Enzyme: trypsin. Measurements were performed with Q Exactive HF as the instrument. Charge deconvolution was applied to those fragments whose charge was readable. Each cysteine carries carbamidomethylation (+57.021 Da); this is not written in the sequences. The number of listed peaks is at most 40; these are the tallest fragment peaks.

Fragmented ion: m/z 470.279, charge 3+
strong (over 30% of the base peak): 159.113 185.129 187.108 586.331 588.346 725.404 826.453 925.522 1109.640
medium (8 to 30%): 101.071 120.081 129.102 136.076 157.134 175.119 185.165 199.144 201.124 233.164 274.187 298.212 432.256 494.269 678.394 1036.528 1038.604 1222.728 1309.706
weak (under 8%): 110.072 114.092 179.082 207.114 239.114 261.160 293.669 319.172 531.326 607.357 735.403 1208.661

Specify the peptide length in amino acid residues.
14 residues in total.

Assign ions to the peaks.
y1 at 175.119 | y3 at 319.172 | y4 at 432.256 | y5 at 531.326 | y6 at 588.346 | y7 at 725.404 | y8 at 826.453 | y9 at 925.522 | y10 at 1038.604 | y11 at 1109.640 | y12 at 1222.728 | b2 at 187.108 | a2 at 159.113 | internal IA-28 at 157.134 | internal IA at 185.129 | internal VT at 201.124 | internal TH at 239.114 | internal IAI at 298.212 | immonium H at 110.072

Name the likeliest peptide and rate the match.
SVIAIVTHGVLSGR [secure, 99%]

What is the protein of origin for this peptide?
Ribose-phosphate pyrophosphokinase 3 (PRS3, P38689, Saccharomyces cerevisiae), residues 245 to 258.

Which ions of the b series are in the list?
b2.

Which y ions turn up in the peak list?
y1, y3, y4, y5, y6, y7, y8, y9, y10, y11 and y12.